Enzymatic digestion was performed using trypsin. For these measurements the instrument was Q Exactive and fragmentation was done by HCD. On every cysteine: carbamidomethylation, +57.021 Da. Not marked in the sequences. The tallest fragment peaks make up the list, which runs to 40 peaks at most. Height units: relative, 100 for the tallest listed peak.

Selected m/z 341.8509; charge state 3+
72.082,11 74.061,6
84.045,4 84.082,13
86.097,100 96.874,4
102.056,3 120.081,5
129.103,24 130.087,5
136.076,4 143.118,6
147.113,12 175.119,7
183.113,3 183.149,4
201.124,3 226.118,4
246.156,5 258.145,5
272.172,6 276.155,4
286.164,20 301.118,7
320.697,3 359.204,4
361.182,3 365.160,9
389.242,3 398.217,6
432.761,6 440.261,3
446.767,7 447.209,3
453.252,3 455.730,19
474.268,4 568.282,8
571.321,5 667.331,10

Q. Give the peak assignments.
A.
- 147.11: y1+ +K
- 74.06: y1++
- 276.16: y2+ +E
- 389.24: y3+ +L
- 667.33: y5+ +DY
- 398.22: y6++ +K
- 455.73: y7++ +D
- 129.10: y1-H2O+
- 130.09: y1-NH3+
- 258.15: y2-H2O+
- 447.21: y7-NH3++
- 201.12: a2+
- 84.05: imm. E-H2O
- 84.08: imm. K-NH3
- 86.10: imm. L/I
- 102.06: imm. E
- 136.08: imm. Y

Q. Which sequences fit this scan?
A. {"IDKDYLEK": "very high"}

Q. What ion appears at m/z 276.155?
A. For m/z 276.155, the assignment is y2+: the last 2 residues (EK), charge 1+.

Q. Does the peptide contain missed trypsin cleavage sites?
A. Missed after K3; count 1.

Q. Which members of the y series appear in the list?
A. y1, y2, y3, y5, y6 and y7.